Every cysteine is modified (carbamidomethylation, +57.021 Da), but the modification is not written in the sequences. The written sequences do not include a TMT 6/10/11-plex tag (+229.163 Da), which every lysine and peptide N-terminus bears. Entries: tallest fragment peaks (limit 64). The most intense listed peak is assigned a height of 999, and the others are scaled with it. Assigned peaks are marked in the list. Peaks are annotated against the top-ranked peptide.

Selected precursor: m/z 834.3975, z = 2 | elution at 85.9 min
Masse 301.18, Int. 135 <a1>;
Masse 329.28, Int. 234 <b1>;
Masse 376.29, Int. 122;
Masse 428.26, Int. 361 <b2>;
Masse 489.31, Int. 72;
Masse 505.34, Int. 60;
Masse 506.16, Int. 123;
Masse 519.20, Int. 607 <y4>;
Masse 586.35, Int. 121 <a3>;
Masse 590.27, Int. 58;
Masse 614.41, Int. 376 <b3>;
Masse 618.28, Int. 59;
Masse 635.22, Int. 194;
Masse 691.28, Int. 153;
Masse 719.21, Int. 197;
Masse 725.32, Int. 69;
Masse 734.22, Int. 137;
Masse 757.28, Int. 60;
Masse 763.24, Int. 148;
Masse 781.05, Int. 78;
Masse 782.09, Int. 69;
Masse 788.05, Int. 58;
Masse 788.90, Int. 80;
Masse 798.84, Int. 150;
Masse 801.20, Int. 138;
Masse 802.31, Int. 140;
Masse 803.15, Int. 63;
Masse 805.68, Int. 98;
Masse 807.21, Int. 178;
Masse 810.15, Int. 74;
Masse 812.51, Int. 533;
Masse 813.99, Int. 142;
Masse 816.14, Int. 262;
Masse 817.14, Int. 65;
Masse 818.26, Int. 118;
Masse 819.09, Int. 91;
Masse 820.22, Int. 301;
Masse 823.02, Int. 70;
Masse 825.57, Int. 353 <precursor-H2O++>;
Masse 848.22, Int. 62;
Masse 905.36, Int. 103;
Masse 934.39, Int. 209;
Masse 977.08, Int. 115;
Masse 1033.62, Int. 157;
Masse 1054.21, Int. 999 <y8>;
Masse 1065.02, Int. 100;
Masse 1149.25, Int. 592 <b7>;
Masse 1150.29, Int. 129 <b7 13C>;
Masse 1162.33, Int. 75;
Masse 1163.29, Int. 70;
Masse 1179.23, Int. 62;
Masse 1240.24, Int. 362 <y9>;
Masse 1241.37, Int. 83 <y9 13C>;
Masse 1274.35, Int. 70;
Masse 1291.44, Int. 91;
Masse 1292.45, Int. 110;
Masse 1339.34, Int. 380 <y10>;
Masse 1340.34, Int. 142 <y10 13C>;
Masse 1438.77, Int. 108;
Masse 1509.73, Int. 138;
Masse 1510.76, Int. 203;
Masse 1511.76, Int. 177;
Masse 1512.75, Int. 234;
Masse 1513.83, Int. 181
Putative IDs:
1. VVWPCYDSCPR	fairly confident, 90%
Modified residues: only the fixed ones
Chemical formula: C71[13C]4H111N18[15N]O20S2
Theoretical neutral mass: 1666.7799 Da
Mass error: +0.3 ppm
Explained intensity: 43%
Backbone bonds with an ion: 4 of 10
From protein: Myotubularin-related protein 5 (SBF1, O95248)
Measured neutral mass: 1666.780 Da
Order not shown by the fragments: P4-D7, S8-R11

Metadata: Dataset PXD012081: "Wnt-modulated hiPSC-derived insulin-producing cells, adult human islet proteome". Organism: Homo sapiens. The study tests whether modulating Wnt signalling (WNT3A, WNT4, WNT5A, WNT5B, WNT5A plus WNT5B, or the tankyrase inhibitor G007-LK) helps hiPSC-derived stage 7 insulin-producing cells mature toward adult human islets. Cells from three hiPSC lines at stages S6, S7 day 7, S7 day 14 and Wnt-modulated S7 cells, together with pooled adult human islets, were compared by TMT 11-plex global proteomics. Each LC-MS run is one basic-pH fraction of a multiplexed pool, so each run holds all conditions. Conditions of this sample: run type: fraction series; material: hiPSC-derived pancreatic endocrine cells and adult pancreatic islets (mixed in TMT pool); extract: basic pH reversed-phase peptide fraction. enzyme=trypsin. How were the spectra acquired? On Orbitrap Fusion, using CID. Fragment m/z values are accurate only to about 0.5.